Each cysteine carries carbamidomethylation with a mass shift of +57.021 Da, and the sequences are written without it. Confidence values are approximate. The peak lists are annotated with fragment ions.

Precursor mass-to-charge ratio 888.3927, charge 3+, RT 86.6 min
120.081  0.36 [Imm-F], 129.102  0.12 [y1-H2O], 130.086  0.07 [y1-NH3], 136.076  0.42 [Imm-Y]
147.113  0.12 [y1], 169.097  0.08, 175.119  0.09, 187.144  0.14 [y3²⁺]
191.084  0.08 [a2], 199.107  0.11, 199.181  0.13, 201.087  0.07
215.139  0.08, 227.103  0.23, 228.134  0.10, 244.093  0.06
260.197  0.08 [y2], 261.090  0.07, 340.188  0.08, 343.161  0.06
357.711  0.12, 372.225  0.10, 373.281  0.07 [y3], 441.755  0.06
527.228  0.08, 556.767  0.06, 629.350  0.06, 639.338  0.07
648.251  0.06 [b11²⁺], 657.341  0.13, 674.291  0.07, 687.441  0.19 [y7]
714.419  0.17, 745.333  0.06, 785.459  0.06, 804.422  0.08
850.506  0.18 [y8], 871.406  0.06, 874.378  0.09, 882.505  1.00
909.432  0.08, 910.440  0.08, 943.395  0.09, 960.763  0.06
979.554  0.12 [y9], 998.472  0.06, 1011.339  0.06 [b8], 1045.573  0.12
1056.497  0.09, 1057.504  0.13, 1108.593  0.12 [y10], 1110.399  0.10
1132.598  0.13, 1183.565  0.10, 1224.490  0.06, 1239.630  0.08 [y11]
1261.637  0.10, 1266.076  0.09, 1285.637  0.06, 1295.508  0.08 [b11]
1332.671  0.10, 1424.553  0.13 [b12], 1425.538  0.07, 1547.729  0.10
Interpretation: SMYDDHFDVNAEMEEYGTGVILK
ID confidence: almost certain, 99%
Calculated mass: 2662.1567 Da
Precursor error: -0.2 ppm
Matched intensity: 33%
Cleavages seen: 10 of 22
Organism: Dicentrarchus labrax
Observed mass: 2662.156 Da
Probable second peptide in the scan: MGVGLGAAPGPGM[Oxidation]AFAESYPAPIETVR (3+, m/z 888.10): y1 175.119, b8 657.341, y6 714.419, y8 882.505, y9 1045.573, y10 1132.598, b14 1183.565, y11 1261.637

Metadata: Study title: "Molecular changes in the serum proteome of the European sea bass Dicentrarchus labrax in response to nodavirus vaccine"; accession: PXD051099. The sample derives from Dicentrarchus labrax. Recorded for this sample: material: blood serum. The sample was digested using trypsin. The instrument used was Orbitrap Exploris 480.